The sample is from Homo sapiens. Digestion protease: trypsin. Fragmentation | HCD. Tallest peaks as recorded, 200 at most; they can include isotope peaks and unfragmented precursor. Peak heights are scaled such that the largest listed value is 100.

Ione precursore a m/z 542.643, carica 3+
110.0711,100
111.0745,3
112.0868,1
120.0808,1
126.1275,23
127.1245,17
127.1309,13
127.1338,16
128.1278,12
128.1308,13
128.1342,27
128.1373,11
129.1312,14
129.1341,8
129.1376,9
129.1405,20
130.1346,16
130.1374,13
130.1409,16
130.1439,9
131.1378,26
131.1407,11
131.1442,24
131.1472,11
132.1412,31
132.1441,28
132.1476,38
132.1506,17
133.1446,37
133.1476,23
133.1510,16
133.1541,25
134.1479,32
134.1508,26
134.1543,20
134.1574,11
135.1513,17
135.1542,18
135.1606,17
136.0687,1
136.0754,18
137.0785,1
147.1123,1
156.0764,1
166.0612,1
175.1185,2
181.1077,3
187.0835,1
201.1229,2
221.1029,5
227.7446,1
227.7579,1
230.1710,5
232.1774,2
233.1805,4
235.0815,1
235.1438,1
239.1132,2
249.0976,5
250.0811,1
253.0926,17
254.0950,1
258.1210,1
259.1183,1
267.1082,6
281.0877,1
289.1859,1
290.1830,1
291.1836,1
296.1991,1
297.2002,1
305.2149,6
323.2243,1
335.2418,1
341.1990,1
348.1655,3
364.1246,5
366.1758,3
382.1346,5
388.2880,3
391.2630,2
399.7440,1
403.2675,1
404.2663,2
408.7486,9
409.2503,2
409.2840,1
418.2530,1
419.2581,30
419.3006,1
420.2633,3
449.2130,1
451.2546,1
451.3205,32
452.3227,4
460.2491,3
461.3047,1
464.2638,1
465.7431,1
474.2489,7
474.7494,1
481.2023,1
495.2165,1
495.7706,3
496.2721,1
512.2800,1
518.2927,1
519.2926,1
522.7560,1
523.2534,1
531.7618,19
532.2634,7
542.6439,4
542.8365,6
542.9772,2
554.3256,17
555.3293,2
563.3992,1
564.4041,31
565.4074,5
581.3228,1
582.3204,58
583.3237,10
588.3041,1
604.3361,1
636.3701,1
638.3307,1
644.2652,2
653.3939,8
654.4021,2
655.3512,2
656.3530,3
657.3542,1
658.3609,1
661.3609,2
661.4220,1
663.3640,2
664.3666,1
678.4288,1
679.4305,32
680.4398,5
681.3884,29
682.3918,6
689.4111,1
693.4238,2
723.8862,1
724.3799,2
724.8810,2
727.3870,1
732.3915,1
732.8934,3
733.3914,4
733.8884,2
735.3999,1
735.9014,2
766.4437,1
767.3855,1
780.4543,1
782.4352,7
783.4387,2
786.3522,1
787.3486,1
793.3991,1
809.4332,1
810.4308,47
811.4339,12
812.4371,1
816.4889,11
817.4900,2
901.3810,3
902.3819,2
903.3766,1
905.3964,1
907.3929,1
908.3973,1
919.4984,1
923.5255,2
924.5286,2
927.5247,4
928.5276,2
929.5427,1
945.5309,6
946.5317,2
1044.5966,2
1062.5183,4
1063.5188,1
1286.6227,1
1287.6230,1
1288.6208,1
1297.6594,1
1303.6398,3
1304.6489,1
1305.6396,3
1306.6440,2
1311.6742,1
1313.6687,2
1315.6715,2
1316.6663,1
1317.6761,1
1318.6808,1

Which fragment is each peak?
451.3205 [y1 +K[+304.2071]], 564.4041 [y2 +L], 679.4305 [y3 +D], 816.4889 [y4 +H], 408.7486 [y4++], 945.5309 [y5 +E], 1044.5966 [y6 +V], 604.3361 [y7++ +Y], 419.2581 [b1 +[+304.2071]-N], 582.3204 [b2 +Y], 681.3884 [b3 +V], 810.4308 [b4 +E], 474.2489 [b5++ +H], 1062.5183 [b6 +D], 531.7618 [b6++], 588.3041 [b7++ +L], 661.4220 [y3-H2O], 399.7440 [y4-H2O++], 927.5247 [y5-H2O], 464.2638 [y5-H2O++], 793.3991 [b4-NH3], 522.7560 [b6-H2O++], 391.2630 [a1], 554.3256 [a2], 653.3939 [a3], 782.4352 [a4], 542.6439 [prec+++], 239.1132 [internal EH-CO], 249.0976 [internal EH-H2O], 253.0926 [internal HD], 267.1082 [internal EH], 348.1655 [internal VEH-H2O], 364.1246 [internal EHD-H2O], 366.1758 [internal VEH], 382.1346 [internal EHD], 481.2023 [internal VEHD], 495.2165 [internal EHDL], 110.0711 [immonium H], 136.0754 [immonium Y], 305.2149 [tag ion], 126.1275 [tag reporter], 127.1245 [tag reporter], 127.1309 [tag reporter], 127.1338 [tag reporter], 128.1278 [tag reporter], 128.1308 [tag reporter], 128.1342 [tag reporter], 128.1373 [tag reporter], 129.1312 [tag reporter], 129.1341 [tag reporter], 129.1376 [tag reporter], 129.1405 [tag reporter], 130.1346 [tag reporter], 130.1374 [tag reporter], 130.1409 [tag reporter], 130.1439 [tag reporter], 131.1378 [tag reporter], 131.1407 [tag reporter], 131.1442 [tag reporter], 131.1472 [tag reporter], 132.1412 [tag reporter], 132.1441 [tag reporter], 132.1476 [tag reporter], 132.1506 [tag reporter], 133.1446 [tag reporter], 133.1476 [tag reporter], 133.1510 [tag reporter], 133.1541 [tag reporter], 134.1479 [tag reporter], 134.1508 [tag reporter], 134.1543 [tag reporter], 134.1574 [tag reporter], 135.1513 [tag reporter], 135.1542 [tag reporter], 135.1606 [tag reporter], 111.0745 [immonium H isotope], 137.0785 [immonium Y isotope], 254.0950 [internal HD isotope], 409.2503 [y4++ isotope], 420.2633 [b1 isotope], 452.3227 [y1 isotope], 474.7494 [b5++ isotope], 523.2534 [b6-H2O++ isotope], 532.2634 [b6++ isotope], 542.9772 [prec+++ isotope], 555.3293 [a2 isotope], 565.4074 [y2 isotope], 583.3237 [b2 isotope], 654.4021 [a3 isotope], 680.4398 [y3 isotope], 682.3918 [b3 isotope], 783.4387 [a4 isotope], 811.4339 [b4 isotope], 812.4371 [b4 2nd isotope], 817.4900 [y4 isotope], 928.5276 [y5-H2O isotope], 946.5317 [y5 isotope], 1063.5188 [b6 isotope]

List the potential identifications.
[+304.2071]-NYVEHDLK[+304.2071], near certain, 99%

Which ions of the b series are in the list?
b1, b2, b3, b4, b5, b6 and b7.